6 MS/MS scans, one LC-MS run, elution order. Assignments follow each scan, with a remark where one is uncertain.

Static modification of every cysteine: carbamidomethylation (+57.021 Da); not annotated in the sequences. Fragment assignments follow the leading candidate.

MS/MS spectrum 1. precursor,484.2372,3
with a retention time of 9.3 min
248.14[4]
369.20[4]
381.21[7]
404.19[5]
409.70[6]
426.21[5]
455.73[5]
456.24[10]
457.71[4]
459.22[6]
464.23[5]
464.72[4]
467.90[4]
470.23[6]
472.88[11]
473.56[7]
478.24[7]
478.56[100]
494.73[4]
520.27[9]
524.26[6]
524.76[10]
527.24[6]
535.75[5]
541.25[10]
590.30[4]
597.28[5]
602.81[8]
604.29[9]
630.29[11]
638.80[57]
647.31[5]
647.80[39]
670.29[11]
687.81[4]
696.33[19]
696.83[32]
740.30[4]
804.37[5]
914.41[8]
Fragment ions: 404.19 [y3+], 455.73 [b7++], 457.71 [y7++], 478.24 [p-H2O+++], 478.56 [p-NH3+++], 520.27 [b4-NH3+], 524.26 [b8++], 527.24 [y8-NH3++], 535.75 [y8++], 541.25 [y4+], 604.29 [y9++], 630.29 [b10-NH3++], 638.80 [b10++], 647.80 [y10++], 670.29 [y5+], 740.30 [internal-PFEHND], 914.41 [y7+]
Candidate: RSHRPFEHNDR (confident, 99%)
Mods: none
Order taken from the database: P5-F6, N9-D10

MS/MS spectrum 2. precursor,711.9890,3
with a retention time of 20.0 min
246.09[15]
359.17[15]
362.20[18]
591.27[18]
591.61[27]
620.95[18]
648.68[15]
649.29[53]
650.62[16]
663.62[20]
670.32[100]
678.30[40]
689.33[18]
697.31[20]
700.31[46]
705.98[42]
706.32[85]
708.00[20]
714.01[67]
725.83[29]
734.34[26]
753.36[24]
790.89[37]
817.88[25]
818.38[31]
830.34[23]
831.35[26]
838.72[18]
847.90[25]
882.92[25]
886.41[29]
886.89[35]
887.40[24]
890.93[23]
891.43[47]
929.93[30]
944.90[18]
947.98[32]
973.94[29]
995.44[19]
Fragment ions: 362.20 [y3+], 649.29 [y16+++], 678.30 [y17+++], 705.98 [p-H2O+++], 706.32 [p-NH3+++], 753.36 [y12++], 817.88 [y13++], 818.38 [y13++ isotope], 830.34 [b14++], 886.41 [y14++], 886.89 [b15++], 929.93 [y15++]
Candidate: TSSSHEEGCDRNWLINTK (probable, 90%)
Mods: only the fixed ones
Order taken from the database: E7-L14, N16-K18

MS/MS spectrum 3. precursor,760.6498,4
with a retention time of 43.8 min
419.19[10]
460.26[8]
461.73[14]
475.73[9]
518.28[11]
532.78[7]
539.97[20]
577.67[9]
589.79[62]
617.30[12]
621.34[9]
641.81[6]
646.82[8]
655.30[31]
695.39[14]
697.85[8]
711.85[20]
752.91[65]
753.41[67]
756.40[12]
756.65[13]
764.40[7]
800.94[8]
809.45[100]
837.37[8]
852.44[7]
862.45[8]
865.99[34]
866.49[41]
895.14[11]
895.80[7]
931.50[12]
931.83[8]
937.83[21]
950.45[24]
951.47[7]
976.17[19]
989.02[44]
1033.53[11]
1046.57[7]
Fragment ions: 419.19 [b7++], 460.26 [y8++], 475.73 [b8++], 539.97 [y14+++], 577.67 [y15+++], 589.79 [b10++], 621.34 [y16+++], 655.30 [b11++], 695.39 [y12++], 711.85 [b12++], 752.91 [y13++], 753.41 [y13++ isotope], 756.40 [p-NH3++++], 756.65 [p-NH3++++ isotope], 800.94 [y14-NH3++], 809.45 [y14++], 837.37 [b7+], 865.99 [y15++], 866.49 [y15++ isotope], 931.50 [y16++], 937.83 [y24+++], 950.45 [b8+], 976.17 [y25+++], 989.02 [y17++]
Candidate: LDEVDHQILDMLIDNTRVPFTDIAKK (probable, 90%)
Mods: none
From protein: AsnC family transcriptional regulator (asnC_4, A0A1G5FPL7)
Order taken from the database: E3-Q7, N15-V18, P19-K26

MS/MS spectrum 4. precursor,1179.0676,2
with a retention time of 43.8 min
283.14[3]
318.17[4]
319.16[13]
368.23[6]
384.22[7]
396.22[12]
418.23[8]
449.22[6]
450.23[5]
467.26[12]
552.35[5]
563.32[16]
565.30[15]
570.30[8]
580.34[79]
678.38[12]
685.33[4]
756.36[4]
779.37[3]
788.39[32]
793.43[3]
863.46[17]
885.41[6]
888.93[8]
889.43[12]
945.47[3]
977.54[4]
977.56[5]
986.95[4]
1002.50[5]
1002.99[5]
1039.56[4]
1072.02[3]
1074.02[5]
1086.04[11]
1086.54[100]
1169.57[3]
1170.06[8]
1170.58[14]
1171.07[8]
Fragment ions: 318.17 [y3+], 384.22 [b4+], 570.30 [b5+], 685.33 [b6+], 756.36 [b7+], 885.41 [y16-H2O++], 1170.06 [p-H2O++]
Candidate: NVGIWDADSNM[Oxidation]YLGQIFVNGK (probable, 90%)
Mods: oxidation on M11
From protein: TonB-dependent siderophore receptor (NU08_1902, A0A444VZV4)
Order taken from the database: N1-I4, D8-V18, N19-K21
Likely co-fragmented peptide: ALPANLPDFVEADITPLEMGNK (2+, m/z 1178.10): 449.22 [y4+], 467.26 [b5+], 580.34 [b6+], 788.39 [y7+]

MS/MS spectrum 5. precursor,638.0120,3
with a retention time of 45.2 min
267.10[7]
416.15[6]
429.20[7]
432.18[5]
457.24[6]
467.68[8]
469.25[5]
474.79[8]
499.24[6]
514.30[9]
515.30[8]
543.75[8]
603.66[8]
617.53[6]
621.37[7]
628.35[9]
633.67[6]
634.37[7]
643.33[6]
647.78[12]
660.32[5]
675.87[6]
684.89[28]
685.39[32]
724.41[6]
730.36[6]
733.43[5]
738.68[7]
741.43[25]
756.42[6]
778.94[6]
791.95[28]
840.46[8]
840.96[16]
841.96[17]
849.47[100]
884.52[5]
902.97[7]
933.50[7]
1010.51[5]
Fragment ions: 514.30 [y4+], 628.35 [y10++], 643.33 [b11++], 684.89 [y11++], 685.39 [y11++ isotope], 741.43 [y12++], 756.42 [y6+], 791.95 [y13++], 840.46 [y14-H2O++], 840.96 [y14-NH3++], 849.47 [y14++], 884.52 [y7+], 1010.51 [b9-H2O+]
Candidate: DVDTILEEIKEIPELR (confident, 99%)
Mods: none
Order taken from the database: D1-V2, E7-I9, P13-R16

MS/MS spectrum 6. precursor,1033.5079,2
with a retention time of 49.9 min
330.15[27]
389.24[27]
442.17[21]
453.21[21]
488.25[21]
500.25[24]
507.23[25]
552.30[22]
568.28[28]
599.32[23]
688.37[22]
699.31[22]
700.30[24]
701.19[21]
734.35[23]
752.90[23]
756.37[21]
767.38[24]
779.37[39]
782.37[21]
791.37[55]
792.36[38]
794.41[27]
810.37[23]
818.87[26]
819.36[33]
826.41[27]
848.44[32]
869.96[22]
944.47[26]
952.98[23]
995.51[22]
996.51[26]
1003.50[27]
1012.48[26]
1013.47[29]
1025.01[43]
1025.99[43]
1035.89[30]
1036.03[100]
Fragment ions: 818.87 [b15++], 819.36 [b15++ isotope], 848.44 [y8+], 1025.01 [p-NH3++]
Candidate: FTSVSIDVTMHSSDEVIAK (possible, 60%)

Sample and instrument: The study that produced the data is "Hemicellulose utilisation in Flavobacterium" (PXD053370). The sample is from Flavobacterium sp. F52. Experimental condition: strain: DSM2064 (UW101); material: whole cells; medium: minimal A medium with xyloglucan. Protein cleavage by trypsin. Data were collected on Orbitrap Fusion.